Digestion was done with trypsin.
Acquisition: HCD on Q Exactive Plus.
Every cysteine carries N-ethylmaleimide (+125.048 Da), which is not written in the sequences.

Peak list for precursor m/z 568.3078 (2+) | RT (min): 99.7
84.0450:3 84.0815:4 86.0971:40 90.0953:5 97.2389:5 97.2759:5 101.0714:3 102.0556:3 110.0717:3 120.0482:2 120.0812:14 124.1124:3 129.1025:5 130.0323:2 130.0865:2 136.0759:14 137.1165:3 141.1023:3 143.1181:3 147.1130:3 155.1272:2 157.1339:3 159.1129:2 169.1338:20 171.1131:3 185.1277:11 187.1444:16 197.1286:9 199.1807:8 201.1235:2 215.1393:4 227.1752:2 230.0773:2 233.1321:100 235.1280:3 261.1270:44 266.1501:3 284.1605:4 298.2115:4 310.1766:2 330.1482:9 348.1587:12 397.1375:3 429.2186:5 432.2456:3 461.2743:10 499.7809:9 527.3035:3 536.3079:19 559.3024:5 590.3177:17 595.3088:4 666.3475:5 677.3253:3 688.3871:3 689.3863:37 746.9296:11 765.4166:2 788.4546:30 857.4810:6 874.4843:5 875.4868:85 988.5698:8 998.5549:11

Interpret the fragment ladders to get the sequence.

The precursor ion at m/z 568.3078 carries charge 2+, so its neutral mass is 1134.601 Da.

Starting from water plus a proton (19.018), the y series reads from the C-terminus:
y1 185.1277: +166.1099 = R(+10.01)
y2 298.2115: +113.0838 = L/I
y3 461.2743: +163.0628 = Y
y4 590.3177: +129.0434 = E
y5 689.3863: +99.0686 = V
y6 788.4546: +99.0683 = V
y7 875.4868: +87.0322 = S
y8 988.5698: +113.0830 = L/I
Remaining mass between the last y ion and MH+: 147.04 = M(+15.99)

b fragments, read from the N-terminus, starting with one proton (1.007):
b2 261.1270: +260.1197 = a gap (could be L/I + M(+15.99), or P + Y, in either order)
b3 348.1587: +87.0317 = S

The matched peptide reads M[Oxidation]LSVVEYLR[Label:13C(6)15N(4)] and has a calculated mass of 1134.598 Da. Caveat: nothing in these steps tells L from I.

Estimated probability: 99%
Assignments: 84.0450 is E-H2O immonium; 86.0971 is L/I immonium; 102.0556 is E immonium; 120.0482 is a1; 136.0759 is Y immonium; 185.1277 is y1; 197.1286 is b2-CH4SO; 201.1235 is LS internal; 233.1321 is a2; 261.1270 is b2; 284.1605 is b3-CH4SO; 298.2115 is y2; 330.1482 is b3-H2O; 348.1587 is b3; 429.2186 is b4-H2O; 461.2743 is y3; 536.3079 is parent-CH4SO²⁺; 559.3024 is parent-H2O²⁺; 590.3177 is y4; 689.3863 is y5; 788.4546 is y6; 857.4810 is y7-H2O; 875.4868 is y7; 988.5698 is y8